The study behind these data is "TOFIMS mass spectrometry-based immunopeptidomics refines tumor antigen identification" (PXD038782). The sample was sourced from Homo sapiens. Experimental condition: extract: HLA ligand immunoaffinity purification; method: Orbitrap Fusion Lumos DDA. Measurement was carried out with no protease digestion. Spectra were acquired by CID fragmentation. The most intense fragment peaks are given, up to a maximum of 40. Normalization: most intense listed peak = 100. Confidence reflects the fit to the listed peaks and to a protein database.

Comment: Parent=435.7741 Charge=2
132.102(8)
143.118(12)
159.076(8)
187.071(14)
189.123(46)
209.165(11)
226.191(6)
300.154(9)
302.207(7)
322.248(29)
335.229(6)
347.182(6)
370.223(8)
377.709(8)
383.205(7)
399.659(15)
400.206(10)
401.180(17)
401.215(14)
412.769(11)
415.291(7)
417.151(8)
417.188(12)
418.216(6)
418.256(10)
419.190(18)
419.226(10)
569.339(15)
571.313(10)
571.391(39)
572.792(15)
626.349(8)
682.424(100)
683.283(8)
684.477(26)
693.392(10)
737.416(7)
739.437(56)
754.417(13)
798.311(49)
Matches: {"DAIRILGI": "near certain"}
Calculated monoisotopic mass: 869.5335 Da
Error: +0.2 ppm
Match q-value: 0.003
Species: Homo sapiens
Neutral mass: 869.534 Da
Residues the ladder does not order: D1-A2
What each peak is:
132.102(8) y1
143.118(12) unassigned
159.076(8) a2
187.071(14) b2
189.123(46) y2
209.165(11) unassigned
226.191(6) unassigned
300.154(9) b3
302.207(7) y3
322.248(29) unassigned
335.229(6) unassigned
347.182(6) unassigned
370.223(8) b7^2
377.709(8) unassigned
383.205(7) unassigned
399.659(15) unassigned
400.206(10) unassigned
401.180(17) unassigned
401.215(14) unassigned
412.769(11) unassigned
415.291(7) y4
417.151(8) unassigned
417.188(12) unassigned
418.216(6) unassigned
418.256(10) unassigned
419.190(18) unassigned
419.226(10) unassigned
569.339(15) b5
571.313(10) unassigned
571.391(39) y5
572.792(15) unassigned
626.349(8) unassigned
682.424(100) b6
683.283(8) unassigned
684.477(26) y6
693.392(10) unassigned
737.416(7) unassigned
739.437(56) unassigned
754.417(13) unassigned
798.311(49) unassigned